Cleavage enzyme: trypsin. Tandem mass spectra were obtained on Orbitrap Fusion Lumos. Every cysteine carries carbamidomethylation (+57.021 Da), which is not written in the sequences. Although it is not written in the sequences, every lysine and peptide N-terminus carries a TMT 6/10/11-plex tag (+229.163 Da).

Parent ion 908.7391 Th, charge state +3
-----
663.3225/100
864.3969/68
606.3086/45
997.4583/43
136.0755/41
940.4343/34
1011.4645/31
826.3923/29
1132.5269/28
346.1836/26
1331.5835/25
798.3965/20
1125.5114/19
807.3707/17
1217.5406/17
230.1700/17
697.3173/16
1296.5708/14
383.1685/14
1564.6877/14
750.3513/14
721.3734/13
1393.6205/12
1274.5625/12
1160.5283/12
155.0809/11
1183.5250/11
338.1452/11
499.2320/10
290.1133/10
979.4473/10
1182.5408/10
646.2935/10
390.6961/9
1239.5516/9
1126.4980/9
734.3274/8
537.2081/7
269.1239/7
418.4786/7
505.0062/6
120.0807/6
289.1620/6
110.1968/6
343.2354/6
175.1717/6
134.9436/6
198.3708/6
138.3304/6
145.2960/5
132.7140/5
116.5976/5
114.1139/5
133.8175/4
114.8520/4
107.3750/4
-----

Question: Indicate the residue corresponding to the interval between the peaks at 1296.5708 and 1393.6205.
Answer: Taking the difference yields 97.0497, in agreement with proline (P), residue mass 97.0528.

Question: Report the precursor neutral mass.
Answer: 2723.195 Da, which is the difference m/z − 1.00728 multiplied by 3.

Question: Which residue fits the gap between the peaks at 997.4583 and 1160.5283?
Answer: The interval measures 163.0700 and matches tyrosine (Y), residue mass 163.0633.

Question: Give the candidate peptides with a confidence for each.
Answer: GFGDGYNGYGGGPGGGNFGGSPGYGGGR - very strong

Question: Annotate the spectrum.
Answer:
289.16 y3
346.18 y4
750.35 y8
807.37 y9
864.40 y10
1011.46 y11
1125.51 y12
1239.55 y14
1296.57 y15
1393.62 y16
697.32 y16 2+
1564.69 y19
606.31 b4
826.39 b6
940.43 b7
997.46 b8
1160.53 b9
1217.54 b10
1274.56 b11
1331.58 b12
646.29 y7-NH3
979.45 b8-H2O
798.40 a6
1132.53 a9
155.08 internal-GP
269.12 internal-GGGP
383.17 internal-PGGGN
120.08 F immonium
136.08 Y immonium
230.17 cleaved tag